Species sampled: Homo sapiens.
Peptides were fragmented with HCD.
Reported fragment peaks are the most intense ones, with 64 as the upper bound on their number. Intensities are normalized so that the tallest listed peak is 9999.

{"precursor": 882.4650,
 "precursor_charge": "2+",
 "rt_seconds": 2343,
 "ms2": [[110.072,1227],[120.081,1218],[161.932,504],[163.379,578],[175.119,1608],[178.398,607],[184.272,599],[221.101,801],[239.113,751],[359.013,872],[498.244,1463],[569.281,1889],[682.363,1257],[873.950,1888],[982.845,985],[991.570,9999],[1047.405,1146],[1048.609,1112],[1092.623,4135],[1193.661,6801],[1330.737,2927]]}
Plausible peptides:
  GFQTHTTPVLLAHGER - confident
Molecular formula: C78H122N24O23
Explained intensity: 83%
Cleavages seen: 8 of 15
Species: Homo sapiens
Precursor neutral mass: 1762.915 Da
Assigned peaks: y1 (175.119); y4 (498.244); y5 (569.281); y6 (682.363); y9 (991.570); y10 (1092.623); y11 (1193.661); y12 (1330.737); precursor-NH3^2 (873.950); int(TH) (239.113); imm(H) (110.072); imm(F) (120.081)